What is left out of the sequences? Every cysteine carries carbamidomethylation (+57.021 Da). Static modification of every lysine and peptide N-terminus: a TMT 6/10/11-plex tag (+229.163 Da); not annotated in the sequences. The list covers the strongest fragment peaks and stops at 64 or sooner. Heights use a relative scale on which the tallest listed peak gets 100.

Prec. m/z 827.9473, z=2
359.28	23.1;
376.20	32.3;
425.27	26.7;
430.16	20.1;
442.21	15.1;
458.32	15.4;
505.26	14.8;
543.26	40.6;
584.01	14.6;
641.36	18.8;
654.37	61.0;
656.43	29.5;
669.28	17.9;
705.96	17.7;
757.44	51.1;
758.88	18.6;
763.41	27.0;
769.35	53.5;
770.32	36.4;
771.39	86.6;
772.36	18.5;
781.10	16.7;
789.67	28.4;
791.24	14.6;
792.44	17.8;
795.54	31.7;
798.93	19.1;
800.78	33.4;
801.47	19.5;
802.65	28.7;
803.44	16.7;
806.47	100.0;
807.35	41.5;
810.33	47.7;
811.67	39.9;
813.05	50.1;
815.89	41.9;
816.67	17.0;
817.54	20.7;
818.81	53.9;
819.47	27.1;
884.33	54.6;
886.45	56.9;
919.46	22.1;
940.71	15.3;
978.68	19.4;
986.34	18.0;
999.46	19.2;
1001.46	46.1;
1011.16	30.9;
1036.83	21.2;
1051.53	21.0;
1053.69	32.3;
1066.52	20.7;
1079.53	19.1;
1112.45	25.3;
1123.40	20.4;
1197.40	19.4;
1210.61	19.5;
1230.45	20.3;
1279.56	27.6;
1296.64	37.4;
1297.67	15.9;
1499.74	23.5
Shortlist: {"EAILDN[Deamidated]DFMK": "99%"}
Modified residues: deamidation on N6
Formula: C68[13C]8H121N13[15N]2O23S
Theoretical neutral mass: 1653.8690 Da
Precursor error: +6.7 ppm
Matched intensity: 37%
Backbone bonds with an ion: 8 of 9
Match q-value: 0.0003
Source protein: cGMP-dependent protein kinase 1 (PRKG1, Q13976)
Residues: 96-105
Neutral mass: 1653.880 Da
What each peak is: b5 = 771.39 | y3 = 654.37 | b6 = 886.45 | y5 = 884.33 | prec-H2O²⁺ = 818.81 | y4 = 769.35 | b7 = 1001.46 | b3 = 543.26 | y9 = 1296.64 | y1 = 376.20 | b4 = 656.43 | b9 = 1279.56 | y7 = 1112.45 | b1 or y1-NH3 = 359.28 | b2 = 430.16 | y6 = 999.46 | b5 iso1 = 772.36 | y9 iso1 = 1297.67

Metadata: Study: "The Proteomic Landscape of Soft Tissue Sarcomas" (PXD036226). Material from Homo sapiens was analysed. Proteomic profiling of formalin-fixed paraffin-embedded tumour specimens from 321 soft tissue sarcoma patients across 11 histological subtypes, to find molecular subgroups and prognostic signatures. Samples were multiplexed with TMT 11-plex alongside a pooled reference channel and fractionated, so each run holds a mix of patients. Conditions of this sample: material: formalin-fixed paraffin-embedded tumour tissue; clinical group: soft tissue sarcoma; mixed: 10 sarcoma patient samples plus pooled reference; fraction: high-pH fraction 05. The protease used was trypsin. Note that the data were acquired on Orbitrap Fusion Lumos with CID fragmentation. Fragment masses are of low resolution, good to about 0.5 m/z.